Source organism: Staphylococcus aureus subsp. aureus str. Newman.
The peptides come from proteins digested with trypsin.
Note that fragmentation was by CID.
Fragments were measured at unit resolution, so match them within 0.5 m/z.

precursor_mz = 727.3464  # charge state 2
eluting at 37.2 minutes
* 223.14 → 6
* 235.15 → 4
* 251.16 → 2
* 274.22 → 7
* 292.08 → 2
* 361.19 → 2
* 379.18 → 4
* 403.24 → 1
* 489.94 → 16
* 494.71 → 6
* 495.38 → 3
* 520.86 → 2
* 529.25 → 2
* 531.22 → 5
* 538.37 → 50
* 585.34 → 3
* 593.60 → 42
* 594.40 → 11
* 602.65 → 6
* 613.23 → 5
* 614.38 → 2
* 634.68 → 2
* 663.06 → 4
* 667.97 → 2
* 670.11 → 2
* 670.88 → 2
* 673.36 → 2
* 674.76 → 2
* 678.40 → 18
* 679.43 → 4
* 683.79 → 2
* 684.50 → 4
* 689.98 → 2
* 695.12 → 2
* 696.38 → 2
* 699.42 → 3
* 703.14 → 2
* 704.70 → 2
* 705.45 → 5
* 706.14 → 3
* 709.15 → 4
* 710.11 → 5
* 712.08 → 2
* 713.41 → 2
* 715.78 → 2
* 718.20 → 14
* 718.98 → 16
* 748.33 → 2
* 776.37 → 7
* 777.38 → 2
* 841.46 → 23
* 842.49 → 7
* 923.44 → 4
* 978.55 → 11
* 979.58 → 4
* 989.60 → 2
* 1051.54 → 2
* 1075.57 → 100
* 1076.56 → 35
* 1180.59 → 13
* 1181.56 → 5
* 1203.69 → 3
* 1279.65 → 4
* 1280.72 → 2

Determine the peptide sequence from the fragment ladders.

The precursor at m/z 727.3464 with charge 2+ has a neutral mass of 1452.678 Da.

Stepping through the y ions from the C-terminus, beginning from water plus a proton (19.018):
y2 274.22: +255.20 = a gap (could be R + V, in either order)
y3 403.24: +129.02 = E
y4 531.22: +127.98 = K/Q
y5 678.40: +147.18 = F
y6 841.46: +163.06 = Y
y7 978.55: +137.09 = H
y8 1075.57: +97.02 = P
y9 1203.69: +128.12 = K/Q
From the final y ion to the full peptide (MH+): 250.00 = a gap (could be H + L/I, or S + Y, in either order)

Here is the b series, read from the N-terminus and starting from a proton (1.007):
b2 251.16: +250.15 = a gap (could be H + L/I, or S + Y, in either order)
b3 379.18: +128.02 = K/Q
b5 613.23: +234.05 = a gap (could be A + Y, or F + S, or H + P, or M(+15.99) + S, in either order)
b6 776.37: +163.14 = Y
b7 923.44: +147.07 = F
b8 1051.54: +128.10 = K/Q
b9 1180.59: +129.05 = E
b10 1279.65: +99.06 = V
MH+ - H2O - last b ion: 156.02 = R

Combined: <250.15>(K/Q)PHYF(K/Q)EVR. These steps give only the mass of each gap.

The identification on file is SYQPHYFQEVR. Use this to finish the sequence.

The gap of 250.15 is SY, calculated 250.095.
Total: 1452.679 Da calculated, 1452.678 Da from the precursor.

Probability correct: 99%
Peak assignments:
m/z 1075.57: y8+
m/z 538.37: y8++
m/z 593.60: y9-H2O++
m/z 1076.56: y8+ M+1
m/z 841.46: y6+
m/z 678.40: y5+
m/z 489.94: y7++
m/z 718.20: precursor-H2O++
m/z 1180.59: b9+
m/z 978.55: y7+
m/z 274.22: y2+
m/z 842.49: y6+ M+1
m/z 776.37: b6+
m/z 223.14: a2+
m/z 1181.56: b9+ M+1
m/z 531.22: y4+
m/z 613.23: b5+
m/z 979.58: y7+ M+1
m/z 1279.65: b10+
m/z 923.44: b7+
m/z 379.18: b3+
m/z 679.43: y5+ M+1
m/z 1203.69: y9+
m/z 585.34: a5+
m/z 251.16: b2+
m/z 777.38: b6+ M+1
m/z 1051.54: b8+
m/z 748.33: a6+
m/z 1280.72: b10+ M+1
m/z 614.38: b5+ M+1
m/z 361.19: b3-H2O+
m/z 403.24: y3+